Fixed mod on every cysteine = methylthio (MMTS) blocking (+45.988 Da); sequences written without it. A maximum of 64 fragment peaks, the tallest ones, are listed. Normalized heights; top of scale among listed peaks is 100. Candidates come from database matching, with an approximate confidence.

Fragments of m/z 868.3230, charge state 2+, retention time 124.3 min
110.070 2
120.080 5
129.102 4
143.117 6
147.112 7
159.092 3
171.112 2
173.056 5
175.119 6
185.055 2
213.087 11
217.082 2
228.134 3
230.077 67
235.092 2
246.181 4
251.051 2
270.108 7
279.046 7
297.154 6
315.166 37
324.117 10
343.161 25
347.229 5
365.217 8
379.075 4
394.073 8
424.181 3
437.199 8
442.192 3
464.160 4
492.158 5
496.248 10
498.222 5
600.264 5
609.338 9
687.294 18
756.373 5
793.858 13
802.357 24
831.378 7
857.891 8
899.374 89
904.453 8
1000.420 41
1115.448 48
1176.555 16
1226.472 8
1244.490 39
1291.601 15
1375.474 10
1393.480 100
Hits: {"DGGICEDTPDSYLCR": "almost certain"}
PTMs: only the fixed ones
Explained intensity: 75%
Taxon: Heligmosomoides polygyrus
Observed mass: 1734.631 Da
Residues the ladder does not order: D1-G2, P9-D10
Fragment assignments: 1393.480 y11; 899.374 y7; 230.077 b3; 1115.448 y9; 1000.420 y8; 1244.490 y10; 315.166 a4; 343.161 b4; 687.294 y5; 213.087 int PD; 1375.474 y11-H2O; 324.117 y2; 437.199 y3; 1226.472 y10-H2O; 394.073 int CED; 279.046 int CE; 175.119 y1; 143.117 int GI-CO; 600.264 y4; 173.056 b2; 492.158 b5; 464.160 a5; 228.134 int GGI; 251.051 int CE-CO; 171.112 int GI; 217.082 int DT

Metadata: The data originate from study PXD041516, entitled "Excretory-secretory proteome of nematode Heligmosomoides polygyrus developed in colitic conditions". The biological source of the sample is Heligmosomoides polygyrus bakeri. Experimental condition: material: excretory-secretory products; time: L4 stage (6 days post infection). Cleavage enzyme: trypsin. Data were collected on LTQ Orbitrap Elite.